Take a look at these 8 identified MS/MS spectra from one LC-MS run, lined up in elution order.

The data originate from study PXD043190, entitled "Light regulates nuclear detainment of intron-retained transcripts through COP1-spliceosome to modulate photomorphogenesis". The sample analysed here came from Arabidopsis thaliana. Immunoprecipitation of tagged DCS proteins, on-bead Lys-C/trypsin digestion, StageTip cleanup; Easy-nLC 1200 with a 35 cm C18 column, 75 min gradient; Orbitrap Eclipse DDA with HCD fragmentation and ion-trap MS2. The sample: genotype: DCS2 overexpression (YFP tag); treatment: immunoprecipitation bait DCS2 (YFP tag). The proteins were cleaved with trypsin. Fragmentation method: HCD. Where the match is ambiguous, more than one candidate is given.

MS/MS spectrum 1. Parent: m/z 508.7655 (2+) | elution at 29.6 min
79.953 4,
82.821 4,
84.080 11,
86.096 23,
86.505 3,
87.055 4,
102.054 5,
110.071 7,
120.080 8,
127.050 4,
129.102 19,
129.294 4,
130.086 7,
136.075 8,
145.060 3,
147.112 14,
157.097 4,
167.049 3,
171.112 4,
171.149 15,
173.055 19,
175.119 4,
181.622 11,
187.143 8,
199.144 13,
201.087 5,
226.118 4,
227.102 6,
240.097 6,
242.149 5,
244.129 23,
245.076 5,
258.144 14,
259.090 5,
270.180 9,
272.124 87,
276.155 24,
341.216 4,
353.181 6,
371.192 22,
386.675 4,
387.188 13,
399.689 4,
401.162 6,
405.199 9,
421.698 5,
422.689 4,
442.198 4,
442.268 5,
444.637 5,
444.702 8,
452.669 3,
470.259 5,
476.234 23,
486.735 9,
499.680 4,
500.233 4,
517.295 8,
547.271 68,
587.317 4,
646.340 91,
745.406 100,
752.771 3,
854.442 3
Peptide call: DGVVVAAEEK - very strong
Precursor error: -2.1 ppm
Intensity explained: 77%
Bond coverage: 8 of 9
Peak identities: 84.080 Imm-K-NH3, 102.054 Imm-E, 129.102 y1-H2O, 130.086 y1-NH3, 145.060 a2, 147.112 y1, 157.097 internal-GV, 171.112 internal-VA, 171.149 internal-VV-CO, 173.055 b2, 199.144 internal-VV, 201.087 internal-AE, 242.149 internal-VAA, 244.129 a3, 258.144 y2-H2O, 259.090 internal-EE, 270.180 internal-VVA, 272.124 b3, 276.155 y2, 341.216 internal-VVAA, 353.181 b4-H2O, 371.192 b4, 387.188 y3-H2O, 401.162 internal-AAEE, 405.199 y3, 442.268 a5, 470.259 b5, 476.234 y4, 547.271 y5, 646.340 y6, 745.406 y7

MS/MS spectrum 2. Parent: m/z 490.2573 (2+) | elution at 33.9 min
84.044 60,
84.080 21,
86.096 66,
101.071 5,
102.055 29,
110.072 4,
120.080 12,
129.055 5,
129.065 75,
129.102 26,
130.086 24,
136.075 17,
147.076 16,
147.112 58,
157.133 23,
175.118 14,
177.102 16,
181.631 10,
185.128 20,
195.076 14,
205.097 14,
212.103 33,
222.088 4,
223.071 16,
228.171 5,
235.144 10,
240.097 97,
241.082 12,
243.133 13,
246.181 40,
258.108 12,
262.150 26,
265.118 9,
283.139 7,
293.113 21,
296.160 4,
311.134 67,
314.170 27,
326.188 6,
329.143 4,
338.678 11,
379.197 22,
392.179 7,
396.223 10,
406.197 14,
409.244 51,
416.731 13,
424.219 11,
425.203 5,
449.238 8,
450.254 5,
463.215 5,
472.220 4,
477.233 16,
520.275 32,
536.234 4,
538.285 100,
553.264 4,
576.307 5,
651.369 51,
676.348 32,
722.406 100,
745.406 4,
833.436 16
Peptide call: EQAIEYVK - very strong
Precursor error: -2.2 ppm
Intensity explained: 74%
Bond coverage: 6 of 7
Peak identities: 84.044 Imm-E-H2O, 84.080 Imm-K-NH3, 86.096 Imm-L/I, 101.071 Imm-Q, 102.055 a1, 129.102 y1-H2O, 130.086 y1-NH3, 136.075 Imm-Y, 147.112 y1, 157.133 internal-AI-CO, 185.128 internal-AI, 228.171 y2-H2O, 240.097 b2-H2O, 241.082 b2-NH3, 243.133 internal-IE, 246.181 y2, 258.108 b2, 265.118 internal-EY-CO, 293.113 internal-EY, 296.160 internal-AIE-H2O, 311.134 b3-H2O, 314.170 internal-AIE, 326.188 y5^2+, 329.143 b3, 392.179 internal-EYV, 406.197 internal-IEY, 409.244 y3, 416.731 y7-H2O^2+, 424.219 b4-H2O, 425.203 b4-NH3, 477.233 internal-AIEY, 520.275 y4-H2O, 538.285 y4, 553.264 b5-H2O, 651.369 y5, 722.406 y6, 833.436 y7-NH3

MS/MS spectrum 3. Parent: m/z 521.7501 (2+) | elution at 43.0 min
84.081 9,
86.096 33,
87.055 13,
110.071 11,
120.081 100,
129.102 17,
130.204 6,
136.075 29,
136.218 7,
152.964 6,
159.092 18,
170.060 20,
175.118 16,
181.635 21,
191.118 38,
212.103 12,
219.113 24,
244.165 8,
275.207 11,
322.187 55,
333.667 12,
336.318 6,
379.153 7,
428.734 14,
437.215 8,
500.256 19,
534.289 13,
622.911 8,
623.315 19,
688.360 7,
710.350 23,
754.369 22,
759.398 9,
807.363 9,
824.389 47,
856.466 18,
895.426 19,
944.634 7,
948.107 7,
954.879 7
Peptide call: FANSSVDFR - very strong
Precursor error: -2.2 ppm
Intensity explained: 50%
Bond coverage: 7 of 8
Peak identities: 87.055 Imm-N, 120.081 Imm-F, 175.118 y1, 191.118 a2, 219.113 b2, 322.187 y2, 437.215 y3, 623.315 y5, 710.350 y6, 807.363 y7-NH3, 824.389 y7, 895.426 y8

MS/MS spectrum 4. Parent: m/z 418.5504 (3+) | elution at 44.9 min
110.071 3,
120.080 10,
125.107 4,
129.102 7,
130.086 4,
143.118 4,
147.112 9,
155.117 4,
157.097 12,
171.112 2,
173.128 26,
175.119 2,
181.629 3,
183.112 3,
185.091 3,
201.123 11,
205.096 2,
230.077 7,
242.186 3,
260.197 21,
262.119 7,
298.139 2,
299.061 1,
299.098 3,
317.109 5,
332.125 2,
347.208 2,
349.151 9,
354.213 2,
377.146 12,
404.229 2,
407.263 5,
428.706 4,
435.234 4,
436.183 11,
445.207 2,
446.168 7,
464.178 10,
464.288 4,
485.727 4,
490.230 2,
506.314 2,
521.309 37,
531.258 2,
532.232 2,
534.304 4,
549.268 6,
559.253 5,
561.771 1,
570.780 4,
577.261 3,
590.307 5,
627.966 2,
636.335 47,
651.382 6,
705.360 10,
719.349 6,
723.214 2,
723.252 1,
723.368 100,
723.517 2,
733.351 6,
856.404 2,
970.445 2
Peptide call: LGLGGHEWTQR - strong
Precursor error: -1.5 ppm
Intensity explained: 8%
Bond coverage: 8 of 10
Peak identities: 110.071 Imm-H, 143.118 a2, 171.112 b2, 175.119 y1, 404.229 y3, 428.706 y6^2+, 485.727 y8^2+, 531.258 b10-H2O^2+, 561.771 y10-H2O^2+, 570.780 y10^2+, 590.307 y4, 719.349 y5, 856.404 y6, 970.445 y8

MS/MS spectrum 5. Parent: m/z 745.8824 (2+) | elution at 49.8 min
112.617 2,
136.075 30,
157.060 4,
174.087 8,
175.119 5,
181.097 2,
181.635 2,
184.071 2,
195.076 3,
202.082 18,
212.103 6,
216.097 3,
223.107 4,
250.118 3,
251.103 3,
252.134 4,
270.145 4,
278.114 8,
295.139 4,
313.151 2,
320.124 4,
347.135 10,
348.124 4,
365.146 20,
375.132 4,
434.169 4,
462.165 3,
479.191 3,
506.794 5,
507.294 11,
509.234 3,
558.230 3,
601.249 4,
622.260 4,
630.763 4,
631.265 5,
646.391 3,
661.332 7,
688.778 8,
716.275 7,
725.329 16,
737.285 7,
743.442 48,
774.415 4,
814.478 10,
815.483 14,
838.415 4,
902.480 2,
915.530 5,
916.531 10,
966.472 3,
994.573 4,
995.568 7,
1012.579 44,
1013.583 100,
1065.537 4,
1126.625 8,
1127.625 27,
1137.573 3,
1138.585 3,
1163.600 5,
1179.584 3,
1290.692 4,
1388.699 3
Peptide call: NSYNPTAPGTVITR - very strong
Precursor error: -1.5 ppm
Intensity explained: 47%
Bond coverage: 8 of 13
Peak identities: 136.075 Imm-Y, 174.087 a2, 175.119 y1, 184.071 b2-H2O, 202.082 b2, 212.103 internal-NP, 223.107 internal-SY-CO, 250.118 internal-YN-CO, 251.103 internal-SY, 252.134 internal-PTA-H2O, 270.145 internal-PTA, 278.114 internal-YN, 295.139 internal-NPT-H2O, 313.151 internal-NPT, 347.135 b3-H2O, 365.146 b3, 462.165 b4-NH3, 479.191 b4, 506.794 y10^2+, 558.230 b5-H2O, 646.391 y6, 743.442 y7, 814.478 y8, 915.530 y9, 994.573 y10-H2O, 1012.579 y10, 1126.625 y11

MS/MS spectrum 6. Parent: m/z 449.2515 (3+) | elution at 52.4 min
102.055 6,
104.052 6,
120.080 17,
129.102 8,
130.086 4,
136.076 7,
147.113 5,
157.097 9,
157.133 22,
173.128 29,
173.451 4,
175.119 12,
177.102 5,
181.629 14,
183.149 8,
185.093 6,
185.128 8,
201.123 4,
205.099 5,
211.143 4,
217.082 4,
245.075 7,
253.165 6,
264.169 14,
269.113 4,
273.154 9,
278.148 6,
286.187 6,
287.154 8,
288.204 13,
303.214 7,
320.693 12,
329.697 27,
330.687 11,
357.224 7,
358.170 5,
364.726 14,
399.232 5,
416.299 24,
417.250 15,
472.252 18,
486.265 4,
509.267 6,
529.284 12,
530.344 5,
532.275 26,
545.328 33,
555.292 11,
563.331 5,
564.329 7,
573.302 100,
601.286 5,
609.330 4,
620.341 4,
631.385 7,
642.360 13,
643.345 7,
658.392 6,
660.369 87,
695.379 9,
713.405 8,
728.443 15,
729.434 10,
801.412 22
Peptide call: SLRDTIDELRK - very strong
Precursor error: -2.6 ppm
Intensity explained: 51%
Bond coverage: 9 of 10
Peak identities: 102.055 Imm-E, 129.102 y1-H2O, 130.086 y1-NH3, 147.113 y1, 173.128 a2, 201.123 b2, 217.082 internal-DT, 245.075 internal-DE, 264.169 y4-H2O^2+, 278.148 b5-H2O^2+, 286.187 y2-NH3, 287.154 b5^2+, 303.214 y2, 330.687 y5^2+, 357.224 b3, 416.299 y3, 472.252 b4, 486.265 y8-H2O^2+, 555.292 b5-H2O, 573.302 b5, 642.360 y5-H2O, 643.345 y5-NH3, 660.369 y5, 801.412 b7

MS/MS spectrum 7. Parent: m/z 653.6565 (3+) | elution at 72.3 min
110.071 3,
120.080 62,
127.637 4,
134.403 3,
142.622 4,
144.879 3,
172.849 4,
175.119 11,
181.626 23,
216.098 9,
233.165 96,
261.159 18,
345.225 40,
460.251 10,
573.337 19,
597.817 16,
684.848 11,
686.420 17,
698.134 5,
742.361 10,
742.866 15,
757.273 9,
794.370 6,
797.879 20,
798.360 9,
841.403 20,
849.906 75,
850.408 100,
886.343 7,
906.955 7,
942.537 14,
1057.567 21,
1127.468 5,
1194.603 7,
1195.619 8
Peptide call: FISQDSSHDQQLLDGLR - very strong
Precursor error: -0.9 ppm
Intensity explained: 83%
Bond coverage: 11 of 16
Peak identities: 110.071 Imm-H, 120.080 Imm-F, 175.119 y1, 216.098 internal-SQ, 233.165 a2, 261.159 b2, 345.225 y3, 460.251 y4, 573.337 y5, 597.817 y10^2+, 684.848 y12^2+, 686.420 y6, 742.361 y13^2+, 742.866 y13^2+ iso1, 797.879 y14-NH3^2+, 849.906 y15^2+, 850.408 y15^2+ iso1, 942.537 y8, 1057.567 y9, 1127.468 b10-H2O

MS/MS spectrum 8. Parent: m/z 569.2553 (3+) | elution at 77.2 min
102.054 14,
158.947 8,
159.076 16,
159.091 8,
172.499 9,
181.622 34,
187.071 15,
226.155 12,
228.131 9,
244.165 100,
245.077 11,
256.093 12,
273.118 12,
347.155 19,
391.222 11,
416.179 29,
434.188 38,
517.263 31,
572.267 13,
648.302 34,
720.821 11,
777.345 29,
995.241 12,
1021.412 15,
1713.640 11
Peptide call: DALNSAIDEEMSADPK - strong
Precursor error: -4.2 ppm
Intensity explained: 59%
Bond coverage: 7 of 15
Peak identities: 102.054 Imm-E, 159.076 a2, 187.071 b2, 226.155 y2-H2O, 244.165 y2, 245.077 internal-DE, 273.118 internal-NSA, 517.263 y5, 572.267 b6, 648.302 y6, 777.345 y7, 1021.412 y9